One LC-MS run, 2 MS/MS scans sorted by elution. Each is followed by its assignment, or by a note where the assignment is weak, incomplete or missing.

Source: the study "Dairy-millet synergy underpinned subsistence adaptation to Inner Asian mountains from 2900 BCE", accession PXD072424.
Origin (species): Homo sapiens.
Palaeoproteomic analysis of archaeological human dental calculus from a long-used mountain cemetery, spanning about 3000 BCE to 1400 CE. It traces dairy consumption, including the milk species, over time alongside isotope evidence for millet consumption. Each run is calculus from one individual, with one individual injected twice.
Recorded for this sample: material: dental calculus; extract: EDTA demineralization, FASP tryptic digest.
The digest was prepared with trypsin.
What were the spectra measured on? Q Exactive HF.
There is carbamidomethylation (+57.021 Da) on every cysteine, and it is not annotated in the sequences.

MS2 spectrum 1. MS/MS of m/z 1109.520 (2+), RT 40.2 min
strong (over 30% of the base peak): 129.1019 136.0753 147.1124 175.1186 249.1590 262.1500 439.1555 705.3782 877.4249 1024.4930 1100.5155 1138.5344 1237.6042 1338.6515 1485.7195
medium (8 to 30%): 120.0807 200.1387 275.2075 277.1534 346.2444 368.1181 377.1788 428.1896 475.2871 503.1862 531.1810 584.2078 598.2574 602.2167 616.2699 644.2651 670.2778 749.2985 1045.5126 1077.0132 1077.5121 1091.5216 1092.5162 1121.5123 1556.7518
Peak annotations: y1 175.1186, y13 1485.7195, precursor-NH3(2+) 1100.5155, imm. F 120.0807
Candidate peptides:
- SLGSGGSVSQLFSNFTGSVDDR as its M+1 isotope (25%)
- SWFMHNNSHTNRTEGGITK as its M+1 isotope (15%)
- SLGSGGSVSQLFSN[Deamidated]FTGSVDDR (10%)
- something else (50%)

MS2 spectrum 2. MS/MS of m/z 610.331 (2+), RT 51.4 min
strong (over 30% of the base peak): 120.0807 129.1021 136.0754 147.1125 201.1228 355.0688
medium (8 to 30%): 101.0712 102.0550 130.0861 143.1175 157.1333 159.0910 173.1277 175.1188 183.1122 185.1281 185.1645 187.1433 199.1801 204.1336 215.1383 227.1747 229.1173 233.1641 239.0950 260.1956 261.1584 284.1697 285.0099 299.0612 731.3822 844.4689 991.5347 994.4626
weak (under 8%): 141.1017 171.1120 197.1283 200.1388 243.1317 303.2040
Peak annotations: y1 147.1125, y2 284.1697, y6 731.3822, y7 844.4689, y8 991.5347, b2 229.1173, y1-H2O 129.1021, y1-NH3 130.0861, a2 201.1228, imm. F 120.0807
Candidate peptides:
- N[Deamidated]LFLSNVFHK (98%)
Order not shown by the fragments: N1-L2, S5-F8